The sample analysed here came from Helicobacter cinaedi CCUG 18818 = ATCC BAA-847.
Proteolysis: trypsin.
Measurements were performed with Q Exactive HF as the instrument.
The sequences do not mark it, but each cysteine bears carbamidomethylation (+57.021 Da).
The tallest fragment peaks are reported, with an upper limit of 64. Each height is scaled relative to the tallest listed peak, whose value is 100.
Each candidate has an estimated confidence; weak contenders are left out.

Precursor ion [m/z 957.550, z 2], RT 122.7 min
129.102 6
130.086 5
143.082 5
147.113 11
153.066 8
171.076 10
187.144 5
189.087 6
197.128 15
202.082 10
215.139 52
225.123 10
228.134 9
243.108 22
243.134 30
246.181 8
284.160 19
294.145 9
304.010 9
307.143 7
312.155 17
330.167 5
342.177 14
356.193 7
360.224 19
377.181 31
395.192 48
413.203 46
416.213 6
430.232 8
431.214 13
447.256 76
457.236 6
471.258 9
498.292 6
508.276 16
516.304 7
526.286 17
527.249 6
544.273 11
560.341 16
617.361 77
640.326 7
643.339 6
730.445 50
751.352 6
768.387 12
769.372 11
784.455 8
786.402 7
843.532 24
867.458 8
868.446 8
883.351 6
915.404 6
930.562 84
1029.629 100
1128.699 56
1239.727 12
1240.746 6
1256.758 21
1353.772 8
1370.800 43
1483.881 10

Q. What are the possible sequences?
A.
#1 EISTLNQVVSLLGISNVK | secure, 99%

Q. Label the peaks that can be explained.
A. y1-H2O = 129.10; y1-NH3 = 130.09; y1 = 147.11; internal-ST-H2O = 171.08; internal-ST = 189.09; internal-SN = 202.08; a2 = 215.14; b2-H2O = 225.12; internal-LN = 228.13; internal-NQ = 243.11; b2 = 243.13; y2 = 246.18; b3-H2O = 312.16; b3 = 330.17; internal-NQV = 342.18; internal-LNQ = 356.19; y3 = 360.22; b4-H2O = 413.20; internal-STLN = 416.21; y4-NH3 = 430.23; b4 = 431.21; y4 = 447.26; b5-H2O = 526.29; y5 = 560.34; y6 = 617.36; b6-H2O = 640.33; y7 = 730.45; b7-H2O = 768.39; b7-NH3 = 769.37; y15-NH3(2+) = 784.46; b7 = 786.40; y8 = 843.53; b8-H2O = 867.46; b8-NH3 = 868.45; y9 = 930.56; y10 = 1029.63; y11 = 1128.70; y12-NH3 = 1239.73; y12 = 1256.76; y13-NH3 = 1353.77; y13 = 1370.80; y14 = 1483.88

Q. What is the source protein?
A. HDOD domain protein (HCCG_02038, A0ABN0BCU4), residues 73 to 90; it is shared, with other genes numbering 1.

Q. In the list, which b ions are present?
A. b2, b3, b4 and b7.

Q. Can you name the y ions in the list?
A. y1, y2, y3, y4, y5, y6, y7, y8, y9, y10, y11, y12, y13 and y14.

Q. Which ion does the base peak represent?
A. The signal at m/z 1029.629 corresponds to y10, namely the last 10 residues (VSLLGISNVK), charge 1+.